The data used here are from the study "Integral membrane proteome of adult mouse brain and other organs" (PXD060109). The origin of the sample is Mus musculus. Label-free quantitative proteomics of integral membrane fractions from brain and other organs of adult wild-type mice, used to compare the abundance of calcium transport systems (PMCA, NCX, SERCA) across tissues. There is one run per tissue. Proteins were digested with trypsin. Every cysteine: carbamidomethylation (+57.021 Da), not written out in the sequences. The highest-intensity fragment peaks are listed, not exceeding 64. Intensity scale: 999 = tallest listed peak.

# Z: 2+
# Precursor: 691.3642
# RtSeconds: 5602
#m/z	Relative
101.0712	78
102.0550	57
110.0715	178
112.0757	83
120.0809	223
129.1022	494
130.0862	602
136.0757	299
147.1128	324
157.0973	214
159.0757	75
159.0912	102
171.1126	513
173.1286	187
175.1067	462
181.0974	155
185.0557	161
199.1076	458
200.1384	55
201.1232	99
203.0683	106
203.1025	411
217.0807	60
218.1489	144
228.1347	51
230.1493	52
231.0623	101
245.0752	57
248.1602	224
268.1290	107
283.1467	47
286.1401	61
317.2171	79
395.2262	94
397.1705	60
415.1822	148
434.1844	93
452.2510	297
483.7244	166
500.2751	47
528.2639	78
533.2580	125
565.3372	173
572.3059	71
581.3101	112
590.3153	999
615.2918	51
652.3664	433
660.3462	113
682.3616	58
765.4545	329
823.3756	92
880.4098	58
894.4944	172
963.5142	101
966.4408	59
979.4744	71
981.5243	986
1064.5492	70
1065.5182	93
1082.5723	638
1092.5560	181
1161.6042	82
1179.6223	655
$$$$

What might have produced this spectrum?
* TTPTSELSLGFTK (very strong, 99%)

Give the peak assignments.
y(11)++ at 590.3153, y(9) at 981.5243, y(11) at 1179.6223, y(10) at 1082.5723, y(1)-NH3 at 130.0862, LG internal at 171.1126, y(1)-H2O at 129.1022, a(2) at 175.1067, TP internal at 199.1076, y(6) at 652.3664, b(2) at 203.1025, y(7) at 765.4545, y(1) at 147.1128, y(4) at 452.2510, y(2) at 248.1602, F immonium at 120.0809, LS-CO internal at 173.1286, y(5) at 565.3372, y(8) at 894.4944, TP-H2O internal at 181.0974, PTSE internal at 415.1822, y(11)-H2O++ at 581.3101, PTS-H2O internal at 268.1290, y(9)-H2O at 963.5142, LS internal at 201.1232, y(3) at 395.2262, y(11)-H2O at 1161.6042, PTSEL internal at 528.2639, PTS internal at 286.1401, SE internal at 217.0807, prec-H2O++ at 682.3616, E immonium at 102.0550, y(2)-H2O at 230.1493

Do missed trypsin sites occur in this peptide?
No site was missed.